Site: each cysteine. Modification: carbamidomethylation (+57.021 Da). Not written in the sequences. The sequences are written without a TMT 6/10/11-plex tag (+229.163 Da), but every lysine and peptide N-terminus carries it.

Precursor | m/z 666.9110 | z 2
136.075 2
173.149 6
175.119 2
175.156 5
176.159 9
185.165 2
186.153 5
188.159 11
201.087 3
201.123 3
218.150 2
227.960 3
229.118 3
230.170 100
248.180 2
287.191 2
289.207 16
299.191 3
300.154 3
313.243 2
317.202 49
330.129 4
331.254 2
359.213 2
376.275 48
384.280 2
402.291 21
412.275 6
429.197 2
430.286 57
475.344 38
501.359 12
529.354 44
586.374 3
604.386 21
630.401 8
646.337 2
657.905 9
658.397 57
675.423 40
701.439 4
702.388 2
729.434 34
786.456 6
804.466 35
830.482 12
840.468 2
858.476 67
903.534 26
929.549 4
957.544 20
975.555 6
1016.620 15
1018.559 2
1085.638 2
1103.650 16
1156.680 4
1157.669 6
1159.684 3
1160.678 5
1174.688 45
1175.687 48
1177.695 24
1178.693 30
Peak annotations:
int EA	201.087
int VE-CO	201.123
int VE	229.118
intact tag	230.170
a1	289.207
int VEA	300.154
b1	317.202
int EAE	330.129
y1	376.275
a2	402.291
b2-H2O	412.275
int VEAE	429.197
b2	430.286
y2	475.344
a3	501.359
b3	529.354
y3-H2O	586.374
y3	604.386
a4	630.401
p-H2O^2+	657.905
b4	658.397
y4	675.423
a5	701.439
b5	729.434
y5-H2O	786.456
y5	804.466
a6	830.482
b6-H2O	840.468
b6	858.476
y6	903.534
a7	929.549
b7	957.544
y7	1016.620
Putative IDs:
1) SLVEAEVK (prob. 99%)
Calculated monoisotopic mass: 1331.8066 Da
Backbone bonds with an ion: 7 of 7
Measured neutral mass: 1331.807 Da
Order not shown by the fragments: none

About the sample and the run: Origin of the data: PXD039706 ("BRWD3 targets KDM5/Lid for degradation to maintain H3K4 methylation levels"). Organism(s): Drosophila melanogaster. Conditions of this sample: material: embryos; time: 18-24 h after egg laying; extract: anti-HA immunoprecipitation; mixed conditions: BRWD3-HA IP and Oregon-R control IP, 3 replicates each. The sample was digested using trypsin. Acquisition: HCD on Orbitrap Fusion.